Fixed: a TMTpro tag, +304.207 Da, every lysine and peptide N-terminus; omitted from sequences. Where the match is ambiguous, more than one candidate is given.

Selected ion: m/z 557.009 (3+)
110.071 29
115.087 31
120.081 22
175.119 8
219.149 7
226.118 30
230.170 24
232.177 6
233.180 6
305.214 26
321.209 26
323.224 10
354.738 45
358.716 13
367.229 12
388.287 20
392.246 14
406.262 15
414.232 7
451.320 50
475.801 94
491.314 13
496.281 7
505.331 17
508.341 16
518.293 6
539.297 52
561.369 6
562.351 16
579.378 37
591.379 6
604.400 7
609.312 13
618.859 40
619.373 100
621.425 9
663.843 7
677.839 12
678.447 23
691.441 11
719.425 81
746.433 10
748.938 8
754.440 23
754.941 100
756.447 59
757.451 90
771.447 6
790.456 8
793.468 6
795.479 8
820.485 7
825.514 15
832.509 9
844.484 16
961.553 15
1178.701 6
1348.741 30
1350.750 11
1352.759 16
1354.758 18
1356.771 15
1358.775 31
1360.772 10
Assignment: SVLDIETRK (very high)
Chemical formula: C61[13C]14H131N15[15N]4O22 | Protein's organism: Homo sapiens | Neutral mass: 1668.005 Da | Specificity: one end was not made by the enzyme
Peak assignments: 475.801 y(5)++; 719.425 b(4); 451.320 y(1); 354.738 y(3)++; 305.214 intact tag; 961.553 b(6); 392.246 b(1); 491.314 b(2); 691.441 y(3)-NH3; 832.509 b(5); 604.400 b(3); 820.485 y(4)-NH3; 1178.701 y(7)

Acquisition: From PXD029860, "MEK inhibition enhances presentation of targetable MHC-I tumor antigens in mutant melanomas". Origin (species): Homo sapiens. The sample: strain: SK-MEL-28; material: melanoma cells. Protein digestion was performed with trypsin. Instrument = Orbitrap Exploris 480; fragmentation = HCD.